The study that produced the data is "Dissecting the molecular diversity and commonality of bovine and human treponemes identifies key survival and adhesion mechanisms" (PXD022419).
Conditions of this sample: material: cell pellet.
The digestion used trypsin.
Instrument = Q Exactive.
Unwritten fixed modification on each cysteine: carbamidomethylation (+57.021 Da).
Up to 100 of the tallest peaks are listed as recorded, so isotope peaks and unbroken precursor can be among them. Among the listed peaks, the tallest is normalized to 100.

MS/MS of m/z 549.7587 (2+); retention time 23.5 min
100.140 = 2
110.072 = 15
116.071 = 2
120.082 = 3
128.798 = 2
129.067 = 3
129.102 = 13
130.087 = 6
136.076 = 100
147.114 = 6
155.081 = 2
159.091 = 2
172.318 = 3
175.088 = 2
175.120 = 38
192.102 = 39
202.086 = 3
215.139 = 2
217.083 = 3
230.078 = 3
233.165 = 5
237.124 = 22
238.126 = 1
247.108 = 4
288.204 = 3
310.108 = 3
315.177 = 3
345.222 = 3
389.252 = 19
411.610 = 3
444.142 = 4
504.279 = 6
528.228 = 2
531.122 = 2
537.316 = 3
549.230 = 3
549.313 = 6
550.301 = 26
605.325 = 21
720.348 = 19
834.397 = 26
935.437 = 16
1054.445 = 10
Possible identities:
1. YTNDTDTLR (prob. 99%)
Chemical formula: C45H71N13O19; Bonds covered: 8 of 8; Observed mass: 1097.503 Da; Residues whose order the peaks leave open: none
Peak identities: 136.076 is imm. Y, 175.120 is y1, 834.397 is y7, 237.124 is a2, 605.325 is y5, 720.348 is y6, 389.252 is y3, 935.437 is y8, 504.279 is y4, 247.108 is b2-H2O, 288.204 is y2, 230.078 is internal-ND, 217.083 is internal-DT, 215.139 is internal-TL, 238.126 is a2 M+1